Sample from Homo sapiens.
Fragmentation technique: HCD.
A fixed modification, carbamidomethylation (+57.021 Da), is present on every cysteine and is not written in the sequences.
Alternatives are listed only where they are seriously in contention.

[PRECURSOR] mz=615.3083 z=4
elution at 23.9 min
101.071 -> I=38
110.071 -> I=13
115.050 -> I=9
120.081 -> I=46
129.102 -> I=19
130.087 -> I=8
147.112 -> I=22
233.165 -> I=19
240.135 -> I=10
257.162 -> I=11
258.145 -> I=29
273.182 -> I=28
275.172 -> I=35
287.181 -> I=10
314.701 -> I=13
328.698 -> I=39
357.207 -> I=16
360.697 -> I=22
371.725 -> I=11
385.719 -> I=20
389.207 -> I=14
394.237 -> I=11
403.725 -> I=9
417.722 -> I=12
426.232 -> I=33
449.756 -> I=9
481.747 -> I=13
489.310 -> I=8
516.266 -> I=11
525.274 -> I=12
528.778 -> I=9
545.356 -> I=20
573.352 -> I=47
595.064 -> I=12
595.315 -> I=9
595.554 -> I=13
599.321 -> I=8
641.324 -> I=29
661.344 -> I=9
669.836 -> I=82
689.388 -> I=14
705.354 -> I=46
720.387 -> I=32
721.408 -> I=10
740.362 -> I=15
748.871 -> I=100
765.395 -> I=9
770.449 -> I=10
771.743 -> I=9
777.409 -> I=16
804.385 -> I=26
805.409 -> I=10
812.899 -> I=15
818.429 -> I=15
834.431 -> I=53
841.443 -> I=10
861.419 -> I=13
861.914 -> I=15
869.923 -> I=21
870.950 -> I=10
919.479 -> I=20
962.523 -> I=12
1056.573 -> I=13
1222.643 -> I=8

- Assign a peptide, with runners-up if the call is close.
  FLRGVM[Oxidation]GGQSAGPQHTEAETIQK, 0.99

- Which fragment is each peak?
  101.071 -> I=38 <immonium Q>
110.071 -> I=13 <immonium H>
115.050 -> I=9 <int(GG)>
120.081 -> I=46 <immonium F>
129.102 -> I=19 <y1-H2O+>
130.087 -> I=8 <y1-NH3+>
147.112 -> I=22 <y1+>
233.165 -> I=19 <a2+>
240.135 -> I=10 <?>
257.162 -> I=11 <y2-H2O+>
258.145 -> I=29 <y2-NH3+>
273.182 -> I=28 <?>
275.172 -> I=35 <y2+>
287.181 -> I=10 <b5++>
314.701 -> I=13 <?>
328.698 -> I=39 <?>
357.207 -> I=16 <?>
360.697 -> I=22 <b6++>
371.725 -> I=11 <?>
385.719 -> I=20 <?>
389.207 -> I=14 <b7++>
394.237 -> I=11 <?>
403.725 -> I=9 <?>
417.722 -> I=12 <b8++>
426.232 -> I=33 <?>
449.756 -> I=9 <?>
481.747 -> I=13 <b9++>
489.310 -> I=8 <y4+>
516.266 -> I=11 <b10-H2O++>
525.274 -> I=12 <?>
528.778 -> I=9 <y9++>
545.356 -> I=20 <a5+>
573.352 -> I=47 <b5+>
595.064 -> I=12 <?>
595.315 -> I=9 <?>
595.554 -> I=13 <?>
599.321 -> I=8 <?>
641.324 -> I=29 <y11++>
661.344 -> I=9 <?>
669.836 -> I=82 <y12++>
689.388 -> I=14 <y6+>
705.354 -> I=46 <y13++>
720.387 -> I=32 <b6+>
721.408 -> I=10 <?>
740.362 -> I=15 <y14-NH3++>
748.871 -> I=100 <y14++>
765.395 -> I=9 <?>
770.449 -> I=10 <?>
771.743 -> I=9 <?>
777.409 -> I=16 <b7+>
804.385 -> I=26 <y15-NH3++>
805.409 -> I=10 <?>
812.899 -> I=15 <y15++>
818.429 -> I=15 <y7+>
834.431 -> I=53 <b8+>
841.443 -> I=10 <?>
861.419 -> I=13 <y17-NH3++>
861.914 -> I=15 <y17-NH3++ 13C>
869.923 -> I=21 <y17++>
870.950 -> I=10 <?>
919.479 -> I=20 <y8+>
962.523 -> I=12 <?>
1056.573 -> I=13 <?>
1222.643 -> I=8 <?>